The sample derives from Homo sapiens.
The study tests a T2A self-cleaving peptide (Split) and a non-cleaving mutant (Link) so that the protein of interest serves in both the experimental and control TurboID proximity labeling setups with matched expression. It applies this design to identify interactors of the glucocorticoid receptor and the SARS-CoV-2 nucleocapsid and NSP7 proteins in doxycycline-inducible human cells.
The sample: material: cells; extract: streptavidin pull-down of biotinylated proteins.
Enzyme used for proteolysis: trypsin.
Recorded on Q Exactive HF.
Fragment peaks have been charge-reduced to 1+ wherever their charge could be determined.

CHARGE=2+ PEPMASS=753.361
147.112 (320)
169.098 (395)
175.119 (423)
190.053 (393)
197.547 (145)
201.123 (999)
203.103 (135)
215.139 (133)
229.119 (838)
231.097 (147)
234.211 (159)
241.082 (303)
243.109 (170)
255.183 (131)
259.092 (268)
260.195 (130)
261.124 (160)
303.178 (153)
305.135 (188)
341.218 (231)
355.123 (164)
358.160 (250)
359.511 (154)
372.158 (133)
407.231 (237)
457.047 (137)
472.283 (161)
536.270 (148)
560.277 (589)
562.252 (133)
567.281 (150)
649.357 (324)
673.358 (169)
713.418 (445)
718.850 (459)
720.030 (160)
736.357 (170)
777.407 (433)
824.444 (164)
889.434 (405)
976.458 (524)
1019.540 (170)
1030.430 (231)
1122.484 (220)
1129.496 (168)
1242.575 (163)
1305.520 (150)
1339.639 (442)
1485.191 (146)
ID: VEEENQGALEM[Oxidation]IK
Estimated probability: 99%
Alternative assignments: none in contention
PTMs: oxidation on M11
Chemical formula: C62H104N16O25S
Monoisotopic mass: 1504.7079 Da
Bond coverage: 8 of 12
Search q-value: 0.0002
Organism: Homo sapiens
Precursor neutral mass: 1504.707 Da
Residues the ladder does not order: V1-E2, E4-Q6, G7-A8
Peaks accounted for:
147.112 (320) [y1]
169.098 (395) [unknown]
175.119 (423) [unknown]
190.053 (393) [unknown]
197.547 (145) [unknown]
201.123 (999) [a2]
203.103 (135) [unknown]
215.139 (133) [unknown]
229.119 (838) [b2]
231.097 (147) [unknown]
234.211 (159) [unknown]
241.082 (303) [unknown]
243.109 (170) [unknown]
255.183 (131) [unknown]
259.092 (268) [unknown]
260.195 (130) [y2]
261.124 (160) [unknown]
303.178 (153) [unknown]
305.135 (188) [unknown]
341.218 (231) [unknown]
355.123 (164) [unknown]
358.160 (250) [b3]
359.511 (154) [unknown]
372.158 (133) [unknown]
407.231 (237) [y3]
457.047 (137) [unknown]
472.283 (161) [unknown]
536.270 (148) [y4]
560.277 (589) [unknown]
562.252 (133) [unknown]
567.281 (150) [unknown]
649.357 (324) [y5]
673.358 (169) [unknown]
713.418 (445) [y7-CH4SO]
718.850 (459) [unknown]
720.030 (160) [unknown]
736.357 (170) [unknown]
777.407 (433) [y7]
824.444 (164) [unknown]
889.434 (405) [unknown]
976.458 (524) [unknown]
1019.540 (170) [unknown]
1030.430 (231) [unknown]
1122.484 (220) [unknown]
1129.496 (168) [unknown]
1242.575 (163) [unknown]
1305.520 (150) [unknown]
1339.639 (442) [unknown]
1485.191 (146) [unknown]